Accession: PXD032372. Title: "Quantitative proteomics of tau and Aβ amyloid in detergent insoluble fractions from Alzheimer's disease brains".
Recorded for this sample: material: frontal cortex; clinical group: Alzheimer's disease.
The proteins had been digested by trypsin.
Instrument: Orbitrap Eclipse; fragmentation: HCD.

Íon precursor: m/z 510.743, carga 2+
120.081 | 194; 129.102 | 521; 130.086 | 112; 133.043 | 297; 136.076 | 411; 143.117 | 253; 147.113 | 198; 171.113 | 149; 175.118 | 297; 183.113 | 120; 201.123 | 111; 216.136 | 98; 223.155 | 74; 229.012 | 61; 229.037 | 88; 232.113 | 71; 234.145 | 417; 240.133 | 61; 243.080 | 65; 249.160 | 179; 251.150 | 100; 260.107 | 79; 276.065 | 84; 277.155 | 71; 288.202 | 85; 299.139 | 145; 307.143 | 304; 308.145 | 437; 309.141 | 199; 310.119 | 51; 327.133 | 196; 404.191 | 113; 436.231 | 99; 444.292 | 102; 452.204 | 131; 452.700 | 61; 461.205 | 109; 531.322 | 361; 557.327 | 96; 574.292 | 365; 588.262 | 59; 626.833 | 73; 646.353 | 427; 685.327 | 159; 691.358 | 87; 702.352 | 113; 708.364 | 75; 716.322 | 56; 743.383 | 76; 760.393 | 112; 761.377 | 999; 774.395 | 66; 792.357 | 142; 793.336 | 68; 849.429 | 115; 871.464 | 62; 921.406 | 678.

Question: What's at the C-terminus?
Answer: Arginine, written R.

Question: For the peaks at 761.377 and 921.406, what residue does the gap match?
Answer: The residue mass of cysteine (C) with carbamidomethylation is 160.031, which matches the gap of 160.029.

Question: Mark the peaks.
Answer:
ion	m/z
y1 +R	175.118
y2 +I	288.202
y4 +GV	444.292
y5 +S	531.322
y6 +D	646.353
y7 +D	761.377
y8 +C(+57.02)	921.406
y8^2+	461.205
b2 +VC(+57.02)	260.107
y8-18^2+	452.204
y8-17^2+	452.700
a2	232.113
imm. C(cam)	133.043

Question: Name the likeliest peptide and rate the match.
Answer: VC(+57.02)DDSGVIR
Reliability: 99%
Likely also present: SNEKEQLQGLNDR (3+, m/z 510.92): y5 574.292, b5 588.262, y6 702.352, b6 716.322